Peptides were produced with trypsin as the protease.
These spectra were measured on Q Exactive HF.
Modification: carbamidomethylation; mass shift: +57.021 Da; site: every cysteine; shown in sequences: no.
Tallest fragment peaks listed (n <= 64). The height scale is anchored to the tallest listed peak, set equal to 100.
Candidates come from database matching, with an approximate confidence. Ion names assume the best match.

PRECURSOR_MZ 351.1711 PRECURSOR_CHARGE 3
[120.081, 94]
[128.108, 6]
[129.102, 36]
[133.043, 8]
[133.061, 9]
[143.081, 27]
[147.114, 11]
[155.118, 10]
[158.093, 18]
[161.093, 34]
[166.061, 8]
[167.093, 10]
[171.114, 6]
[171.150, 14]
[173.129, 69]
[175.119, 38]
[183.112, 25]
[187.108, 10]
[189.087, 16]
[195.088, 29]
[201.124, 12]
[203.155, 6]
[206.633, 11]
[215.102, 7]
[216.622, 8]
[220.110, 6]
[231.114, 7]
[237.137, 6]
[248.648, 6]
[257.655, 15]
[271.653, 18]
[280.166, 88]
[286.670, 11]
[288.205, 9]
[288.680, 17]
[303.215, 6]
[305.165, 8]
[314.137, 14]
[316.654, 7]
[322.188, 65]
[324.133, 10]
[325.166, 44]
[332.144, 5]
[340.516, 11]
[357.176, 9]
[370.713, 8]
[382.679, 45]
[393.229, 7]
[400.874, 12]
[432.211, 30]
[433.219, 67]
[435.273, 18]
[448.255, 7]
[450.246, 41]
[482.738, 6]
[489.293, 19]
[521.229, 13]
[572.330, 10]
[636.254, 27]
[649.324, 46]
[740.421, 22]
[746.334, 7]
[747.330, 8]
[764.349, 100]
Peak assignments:
y_1-H2O	129.102
immonium C(cam)	133.043
y_1	147.114
a_2	161.093
b_2	189.087
y_2	303.215
y_4-NH3++	316.654
y_4++	325.166
y_5++	382.679
y_6++	432.211
y_7++	482.738
y_3	489.293
y_4	649.324
y_5-H2O	746.334
y_5-NH3	747.330
y_5	764.349
Best match: STVDCWRK
How sure: secure, 99%
Not ruled out: none close
Molecular formula: C44H70N14O14S
Matched intensity: 31%
Bond coverage: 7 of 7
Precursor neutral mass: 1050.491 Da